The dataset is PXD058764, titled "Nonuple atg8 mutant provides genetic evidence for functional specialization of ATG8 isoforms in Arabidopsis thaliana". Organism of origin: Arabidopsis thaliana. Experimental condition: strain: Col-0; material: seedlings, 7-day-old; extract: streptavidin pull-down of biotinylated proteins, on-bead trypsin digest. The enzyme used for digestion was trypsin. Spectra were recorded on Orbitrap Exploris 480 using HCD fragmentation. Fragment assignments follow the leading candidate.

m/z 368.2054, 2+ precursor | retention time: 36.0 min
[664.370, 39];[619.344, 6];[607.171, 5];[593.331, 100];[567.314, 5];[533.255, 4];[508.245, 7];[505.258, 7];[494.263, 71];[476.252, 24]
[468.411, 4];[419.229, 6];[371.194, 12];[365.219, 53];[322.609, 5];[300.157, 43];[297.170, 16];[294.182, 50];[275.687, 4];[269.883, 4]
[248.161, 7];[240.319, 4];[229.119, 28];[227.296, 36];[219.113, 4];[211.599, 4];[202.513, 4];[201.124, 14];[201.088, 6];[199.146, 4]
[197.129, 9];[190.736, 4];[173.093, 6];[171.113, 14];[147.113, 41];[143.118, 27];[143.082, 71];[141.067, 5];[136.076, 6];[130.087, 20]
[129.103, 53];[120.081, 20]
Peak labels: 147.113 = y1 | 294.182 = y2 | 365.219 = y3 | 593.331 = y5 | 297.170 = y5^2+ | 664.370 = y6 | 143.082 = b2 | 371.194 = b4 | 129.103 = y1-H2O | 130.087 = y1-NH3 | 201.124 = int(LD-CO) | 219.113 = int(AF) | 229.119 = int(LD) | 300.157 = int(ALD) | 120.081 = imm(F)
Matches:
#1 AALDAFK (98%)
Modifications: none
Molecular formula: C34H54N8O10
Calculated mass: 734.3963 Da
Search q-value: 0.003
Specificity: one end was not made by the enzyme